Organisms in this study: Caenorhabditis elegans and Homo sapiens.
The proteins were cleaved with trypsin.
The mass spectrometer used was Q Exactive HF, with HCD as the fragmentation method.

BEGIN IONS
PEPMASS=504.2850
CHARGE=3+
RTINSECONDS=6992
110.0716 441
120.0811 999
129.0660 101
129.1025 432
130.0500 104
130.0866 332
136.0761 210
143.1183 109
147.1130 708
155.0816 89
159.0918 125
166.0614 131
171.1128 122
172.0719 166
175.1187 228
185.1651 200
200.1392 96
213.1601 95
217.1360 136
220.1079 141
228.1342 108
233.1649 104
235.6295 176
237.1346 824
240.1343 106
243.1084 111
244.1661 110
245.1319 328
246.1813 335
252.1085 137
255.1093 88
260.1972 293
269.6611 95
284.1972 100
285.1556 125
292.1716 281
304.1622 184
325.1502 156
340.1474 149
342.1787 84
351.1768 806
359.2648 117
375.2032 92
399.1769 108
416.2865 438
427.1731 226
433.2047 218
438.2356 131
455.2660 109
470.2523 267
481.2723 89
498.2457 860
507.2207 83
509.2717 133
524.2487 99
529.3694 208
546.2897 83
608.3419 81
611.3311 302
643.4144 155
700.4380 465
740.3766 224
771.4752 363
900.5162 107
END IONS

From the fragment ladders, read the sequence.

Precursor m/z 504.2850 at 3+ works out to 1509.833 Da neutral mass.

The y series is read from the C-terminus and starts from water plus a proton (19.018):
y1 147.1130: +128.0952 = K
y2 246.1813: +99.0683 = V
y3 359.2648: +113.0835 = L/I
y4 416.2865: +57.0217 = G
y5 529.3694: +113.0829 = L/I
y6 643.4144: +114.0450 = N
y7 700.4380: +57.0236 = G
y8 771.4752: +71.0372 = A
y9 900.5162: +129.0410 = E
From: last y ion; to: whole peptide (MH+); difference: 610.32 = unidentified residues

b-ion ladder, read starting at the N-terminus, from a single proton (1.007):
b2 237.1346: +236.1273 = a gap that could be H + V
b3 351.1768: +114.0422 = N
b4 498.2457: +147.0689 = F
b5 611.3311: +113.0854 = L/I
b6 740.3766: +129.0455 = E

Putting the steps together: [gap 236.1273]NFLEAGNLGLVK. This is not a full sequence. Any L could be I.

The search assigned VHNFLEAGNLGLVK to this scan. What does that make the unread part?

VH weighs 236.127, for the gap of 236.1273.
Total: 1509.830 Da calculated, 1509.833 Da from the precursor.

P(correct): 99%
Ion assignments:
110.0716  immonium H
120.0811  immonium F
129.0660  internal-AG
129.1025  y_1-H2O
130.0866  y_1-NH3
143.1183  internal-LG-CO
147.1130  y_1
171.1128  internal-LG
172.0719  internal-GN
185.1651  internal-LV-CO
200.1392  internal-NL-CO
213.1601  internal-LV
228.1342  internal-NL
237.1346  b_2
243.1084  internal-AGN
246.1813  y_2
252.1085  internal-HN
284.1972  internal-LGL
285.1556  internal-GNL
342.1787  internal-GNLG
351.1768  b_3
359.2648  y_3
375.2032  internal-NFL
399.1769  internal-HNF
416.2865  y_4
470.2523  a_4
498.2457  b_4
529.3694  y_5
611.3311  b_5
643.4144  y_6
700.4380  y_7
740.3766  b_6
771.4752  y_8
900.5162  y_9